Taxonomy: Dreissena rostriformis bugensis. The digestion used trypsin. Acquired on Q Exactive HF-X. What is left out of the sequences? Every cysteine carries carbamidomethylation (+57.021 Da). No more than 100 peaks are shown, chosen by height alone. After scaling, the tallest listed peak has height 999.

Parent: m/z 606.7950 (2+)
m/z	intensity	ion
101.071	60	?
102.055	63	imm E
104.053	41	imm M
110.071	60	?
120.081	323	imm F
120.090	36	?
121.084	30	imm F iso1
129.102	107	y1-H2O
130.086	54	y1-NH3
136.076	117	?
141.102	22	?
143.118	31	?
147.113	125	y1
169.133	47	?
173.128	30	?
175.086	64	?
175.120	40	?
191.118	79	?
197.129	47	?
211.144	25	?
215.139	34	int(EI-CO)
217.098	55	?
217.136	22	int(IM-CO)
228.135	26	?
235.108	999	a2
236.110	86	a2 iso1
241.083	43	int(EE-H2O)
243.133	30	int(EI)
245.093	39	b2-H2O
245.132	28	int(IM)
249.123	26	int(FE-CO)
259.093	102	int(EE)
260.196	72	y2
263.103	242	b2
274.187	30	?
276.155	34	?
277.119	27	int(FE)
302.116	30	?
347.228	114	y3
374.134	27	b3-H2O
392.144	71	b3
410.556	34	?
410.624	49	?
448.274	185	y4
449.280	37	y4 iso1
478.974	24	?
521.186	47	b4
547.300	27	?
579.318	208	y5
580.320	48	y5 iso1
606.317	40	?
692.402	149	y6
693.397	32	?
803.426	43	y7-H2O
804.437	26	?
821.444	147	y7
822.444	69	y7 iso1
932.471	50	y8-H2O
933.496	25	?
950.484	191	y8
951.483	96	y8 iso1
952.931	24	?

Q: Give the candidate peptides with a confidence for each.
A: DFEEIMTSLK
Estimated confidence: confident

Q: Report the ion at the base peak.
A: m/z 235.108, ion a2, the first 2 residues (DF), charge 1+, minus CO.

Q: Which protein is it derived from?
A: EF-hand domain-containing protein (DPMN_031890, A0A9D4RIF1, Dreissena polymorpha), residues 207 to 216.

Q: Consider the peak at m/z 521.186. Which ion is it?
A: For m/z 521.186, the assignment is b4: the first 4 residues (DFEE), charge 1+.